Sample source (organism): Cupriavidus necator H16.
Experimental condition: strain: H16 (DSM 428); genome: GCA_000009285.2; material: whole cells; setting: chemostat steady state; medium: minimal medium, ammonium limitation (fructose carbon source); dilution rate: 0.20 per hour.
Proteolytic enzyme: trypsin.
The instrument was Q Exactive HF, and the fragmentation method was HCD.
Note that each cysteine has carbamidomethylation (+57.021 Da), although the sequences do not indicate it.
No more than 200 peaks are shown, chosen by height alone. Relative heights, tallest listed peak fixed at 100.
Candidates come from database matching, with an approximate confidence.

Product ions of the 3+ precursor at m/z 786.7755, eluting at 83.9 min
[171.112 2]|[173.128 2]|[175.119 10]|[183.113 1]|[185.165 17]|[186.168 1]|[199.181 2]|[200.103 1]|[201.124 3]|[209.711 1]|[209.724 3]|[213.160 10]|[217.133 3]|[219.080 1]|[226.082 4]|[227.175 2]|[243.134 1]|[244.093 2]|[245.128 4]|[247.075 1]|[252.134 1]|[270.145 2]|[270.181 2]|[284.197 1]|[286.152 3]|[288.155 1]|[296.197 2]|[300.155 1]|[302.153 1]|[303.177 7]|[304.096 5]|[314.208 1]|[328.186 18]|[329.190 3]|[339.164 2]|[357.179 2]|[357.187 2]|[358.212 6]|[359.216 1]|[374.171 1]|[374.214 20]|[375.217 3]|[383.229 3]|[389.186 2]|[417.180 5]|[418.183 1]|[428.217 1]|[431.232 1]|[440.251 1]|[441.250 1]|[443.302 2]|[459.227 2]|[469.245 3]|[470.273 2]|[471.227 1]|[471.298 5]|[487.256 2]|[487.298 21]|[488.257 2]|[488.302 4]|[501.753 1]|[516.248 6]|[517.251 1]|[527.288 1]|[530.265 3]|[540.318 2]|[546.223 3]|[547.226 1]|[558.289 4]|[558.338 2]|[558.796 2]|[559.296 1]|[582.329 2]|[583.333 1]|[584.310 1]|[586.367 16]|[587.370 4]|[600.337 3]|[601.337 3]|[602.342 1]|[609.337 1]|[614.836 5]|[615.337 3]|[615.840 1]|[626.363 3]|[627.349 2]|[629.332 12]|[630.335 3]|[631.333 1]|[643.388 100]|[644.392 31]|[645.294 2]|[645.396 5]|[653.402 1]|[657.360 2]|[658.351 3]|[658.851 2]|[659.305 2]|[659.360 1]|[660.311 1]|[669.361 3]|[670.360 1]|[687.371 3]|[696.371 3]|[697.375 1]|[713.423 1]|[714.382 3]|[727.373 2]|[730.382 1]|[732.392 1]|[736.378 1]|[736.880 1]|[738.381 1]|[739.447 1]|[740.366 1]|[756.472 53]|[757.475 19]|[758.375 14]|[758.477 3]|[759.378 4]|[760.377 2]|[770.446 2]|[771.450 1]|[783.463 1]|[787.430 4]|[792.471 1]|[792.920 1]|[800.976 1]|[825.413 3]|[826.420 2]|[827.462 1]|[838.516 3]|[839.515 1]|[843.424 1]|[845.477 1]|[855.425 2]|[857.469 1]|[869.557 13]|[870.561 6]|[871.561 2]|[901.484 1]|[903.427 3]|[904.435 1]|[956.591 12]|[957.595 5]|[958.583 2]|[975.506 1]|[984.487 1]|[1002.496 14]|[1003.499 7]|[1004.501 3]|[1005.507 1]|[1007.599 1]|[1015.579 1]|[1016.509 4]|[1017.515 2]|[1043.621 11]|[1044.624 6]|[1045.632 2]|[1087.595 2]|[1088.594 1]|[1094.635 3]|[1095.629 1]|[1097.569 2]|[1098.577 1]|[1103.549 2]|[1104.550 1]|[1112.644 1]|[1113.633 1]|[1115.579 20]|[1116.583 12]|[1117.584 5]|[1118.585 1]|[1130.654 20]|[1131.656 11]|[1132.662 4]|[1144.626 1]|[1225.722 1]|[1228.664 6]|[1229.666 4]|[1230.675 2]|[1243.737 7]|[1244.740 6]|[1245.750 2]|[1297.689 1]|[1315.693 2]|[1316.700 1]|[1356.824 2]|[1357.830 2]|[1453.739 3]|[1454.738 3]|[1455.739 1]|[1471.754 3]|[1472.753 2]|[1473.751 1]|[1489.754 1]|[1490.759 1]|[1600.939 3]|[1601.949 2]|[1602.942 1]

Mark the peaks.
643.388 = y6, 756.472 = y7, 644.392 = y6 iso1, 487.298 = y4, 1115.579 = b10, 374.214 = y3, 1130.654 = y11, 757.475 = y7 iso1, 328.186 = b3, 185.165 = a2, 586.367 = y5, 758.375 = b7, 1002.496 = b9, 869.557 = y8, 1116.583 = b10 iso1, 629.332 = b6, 956.591 = y9, 1131.656 = y11 iso1, 1043.621 = y10, 175.119 = y1, 213.160 = b2, 1243.737 = y12, 1003.499 = b9 iso1, 303.177 = y2, 358.212 = PFL internal, 870.561 = y8 iso1, 1228.664 = b11, 1244.740 = y12 iso1, 1044.624 = y10 iso1, 516.248 = b5, 417.180 = DMGI internal, 1117.584 = b10 iso2, 957.595 = y9 iso1, 304.096 = DMG internal, 645.396 = y6 iso2, 471.298 = PFLL internal, 587.370 = y5 iso1, 488.302 = y4 iso1, 759.378 = b7 iso1, 245.128 = PF internal, 1229.666 = b11 iso1, 1132.662 = y11 iso2, 601.337 = a6, 630.335 = b6 iso1, 1600.939 = y15, 626.363 = y6-NH3, 201.124 = LS internal, 758.477 = y7 iso2, 1471.754 = b14-H2O, 1004.501 = b9 iso2, 375.217 = y3 iso1, 329.190 = b3 iso1, 286.152 = y2-NH3, 217.133 = PF-CO internal, 1601.949 = y15 iso1, 199.181 = LL-CO internal, 855.425 = b8, 1230.675 = b11 iso2, 1472.753 = b14-H2O iso1, 270.145 = LSS-H2O internal, 227.175 = LL internal, 173.128 = LS-CO internal, 1356.824 = y13, 1245.750 = y12 iso2, 1097.569 = b10-H2O, 1357.830 = y13 iso1, 357.187 = y3-NH3, 459.227 = b4, 488.257 = a5, 1315.693 = b12, 171.112 = GI internal, 487.256 = IEPF internal, 760.377 = b7 iso2, 871.561 = y8 iso2, 270.181 = LGV internal, 1045.632 = y10 iso2, 470.273 = y4-NH3, 296.197 = LLS-H2O internal, 247.075 = DM internal, 1602.942 = y15 iso2, 517.251 = b5 iso1, 740.366 = b7-H2O, 1297.689 = b12-H2O, 200.103 = AQ internal, 418.183 = DMGI internal iso1, 431.232 = a4, 302.153 = MGI internal, 730.382 = a7, 374.171 = EPF internal, 984.487 = b9-H2O, 183.113 = LS-H2O internal, 1118.585 = b10 iso3, 800.976 = y15++, 300.155 = GIE internal, 1112.644 = y11-H2O, 1490.759 = b14 iso1, 284.197 = LLG internal, 359.216 = PFL internal iso1, 219.080 = DM-CO internal, 243.134 = IE internal, 631.333 = b6 iso2, 739.447 = y7-NH3, 1113.633 = y11-NH3, 1489.754 = b14, 288.155 = LSS internal, 1098.577 = b10-H2O iso1, 1473.751 = b14-H2O iso2, 602.342 = a6 iso1, 186.168 = a2 iso1, 314.208 = LLS internal, 1316.700 = b12 iso1, 1005.507 = b9 iso3, 1225.722 = y12-H2O

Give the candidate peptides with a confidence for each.
LVDMGIEPFLLSSSLLGVLAQR
Certainty: confident, 99%
Next best: -